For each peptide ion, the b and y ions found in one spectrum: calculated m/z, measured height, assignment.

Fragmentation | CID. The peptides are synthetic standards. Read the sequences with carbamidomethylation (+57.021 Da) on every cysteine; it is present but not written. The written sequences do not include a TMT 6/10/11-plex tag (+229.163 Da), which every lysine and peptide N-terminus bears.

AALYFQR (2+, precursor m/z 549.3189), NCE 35
    peak(175.1190, 17) y1
    peak(301.2073, 18) b1
    peak(303.1775, 3) y2
    peak(372.2444, 24) b2
    peak(450.2459, 7) y3
    peak(485.3285, 49) b3
    peak(613.3093, 15) y4
    peak(648.3918, 100) b4
    peak(726.3933, 16) y5
    peak(795.4603, 52) b5
    peak(797.4304, 35) y6
    peak(923.5188, 38) b6

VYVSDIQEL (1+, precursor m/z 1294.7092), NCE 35
    peak(492.3019, 15) b2
    peak(591.3704, 19) b3
    peak(678.4024, 9) b4
    peak(793.4293, 100) b5
    peak(906.5134, 44) b6
    peak(966.4778, 3) y8
    peak(1034.5720, 44) b7
    peak(1163.6146, 65) b8

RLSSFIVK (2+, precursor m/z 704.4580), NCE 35
    peak(376.2757, 100) y1
    peak(386.2713, 33) b1
    peak(410.7476, 7) b5++
    peak(411.7680, 3) y5++
    peak(455.2840, 3) y6++
    peak(467.2896, 7) b6++
    peak(475.3441, 44) y2
    peak(499.3554, 5) b2
    peak(511.8260, 3) y7++
    peak(516.8238, 11) b7++
    peak(586.3874, 7) b3
    peak(588.4282, 24) y3
    peak(673.4194, 81) b4
    peak(735.4966, 18) y4
    peak(820.4879, 13) b5
    peak(822.5287, 21) y5
    peak(909.5607, 35) y6
    peak(933.5719, 37) b6
    peak(1022.6448, 73) y7
    peak(1032.6404, 63) b7

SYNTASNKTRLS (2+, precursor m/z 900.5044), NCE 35
    peak(317.2022, 5) b1
    peak(375.2350, 2) y3
    peak(476.2827, 5) y4
    peak(480.2656, 7) b2
    peak(553.3300, 4) y8++
    peak(594.3085, 12) b3
    peak(603.8538, 3) y9++
    peak(660.8753, 3) y10++
    peak(662.8667, 7) b8++
    peak(695.3562, 17) b4
    peak(713.3906, 13) b9++
    peak(742.4069, 6) y11++
    peak(766.3933, 11) b5
    peak(791.4411, 100) b10++
    peak(833.5406, 13) y5
    peak(847.9832, 61) b11++
    peak(853.4253, 8) b6
    peak(947.5836, 6) y6
    peak(967.4683, 4) b7
    peak(1034.6156, 15) y7
    peak(1105.6527, 25) y8
    peak(1206.7003, 14) y9
    peak(1320.7433, 15) y10
    peak(1324.7262, 3) b8
    peak(1425.7738, 2) b9
    peak(1483.8066, 14) y11
    peak(1581.8749, 1) b10

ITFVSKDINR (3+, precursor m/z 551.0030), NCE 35
    peak(175.1190, 5) y1
    peak(289.1619, 1) y2
    peak(343.2543, 6) b1
    peak(402.2459, 52) y3
    peak(444.3019, 3) b2
    peak(481.2850, 3) y6++
    peak(517.2729, 2) y4
    peak(530.8193, 4) y7++
    peak(567.8680, 4) b6++
    peak(591.3704, 6) b3
    peak(604.3535, 5) y8++
    peak(625.3815, 100) b7++
    peak(654.8773, 16) y9++
    peak(681.9235, 9) b8++
    peak(690.4388, 6) b4
    peak(738.9449, 23) b9++

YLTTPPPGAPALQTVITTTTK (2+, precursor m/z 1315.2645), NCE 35
    peak(376.2757, 1) y1
    peak(393.2336, 7) b1
    peak(477.3234, 2) y2
    peak(506.3176, 13) b2
    peak(578.3711, 4) y3
    peak(607.3653, 19) b3
    peak(679.4188, 6) y4
    peak(708.4130, 55) b4
    peak(780.4664, 13) y5
    peak(787.4717, 4) y13++
    peak(864.5089, 5) y15++
    peak(893.5505, 14) y6
    peak(913.0353, 19) y16++
    peak(961.5616, 51) y17++
    peak(992.6190, 6) y7
    peak(1012.0854, 2) y18++
    peak(1056.5928, 3) b8
    peak(1093.6666, 9) y8
    peak(1127.6299, 18) b9
    peak(1221.7252, 7) y9
    peak(1334.8092, 5) y10
    peak(1405.8463, 2) y11
    peak(1408.8037, 2) b12
    peak(1502.8992, 52) y12
    peak(1536.8623, 2) b13
    peak(1573.9363, 6) y13
    peak(1630.9578, 5) y14
    peak(1637.9100, 1) b14
    peak(1728.0105, 20) y15
    peak(1736.9784, 3) b15
    peak(1825.0632, 22) y16
    peak(1850.0625, 3) b16
    peak(1922.1160, 100) y17
    peak(1951.1102, 1) b17

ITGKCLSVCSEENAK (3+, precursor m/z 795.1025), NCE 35
    peak(343.2543, 13) b1
    peak(376.2757, 24) y1
    peak(429.7943, 7) b4++
    peak(444.3019, 6) b2
    peak(447.3128, 18) y2
    peak(501.3234, 2) b3
    peak(509.8096, 16) b5++
    peak(533.7554, 1) y7++
    peak(561.3558, 30) y3
    peak(566.3516, 25) b6++
    peak(609.8677, 48) b7++
    peak(659.4019, 50) b8++
    peak(690.3984, 27) y4
    peak(739.4172, 31) b9++
    peak(763.3630, 100) y11++
    peak(782.9332, 11) b10++
    peak(819.4410, 12) y5
    peak(847.4545, 31) b11++
    peak(858.5813, 4) b4
    peak(906.4730, 27) y6
    peak(911.9758, 29) b12++
    peak(941.9920, 3) y12++
    peak(968.9973, 13) b13++
    peak(970.5027, 20) y13++
    peak(1004.5158, 26) b14++
    peak(1018.6119, 1) b5
    peak(1021.0266, 34) y14++
    peak(1066.5037, 34) y7
    peak(1131.6960, 4) b6
    peak(1165.5720, 11) y8
    peak(1218.7280, 4) b7
    peak(1252.6041, 12) y9
    peak(1317.7965, 5) b8
    peak(1365.6881, 4) y10
    peak(1477.8271, 2) b9
    peak(1525.7188, 2) y11
    peak(1822.9443, 2) b12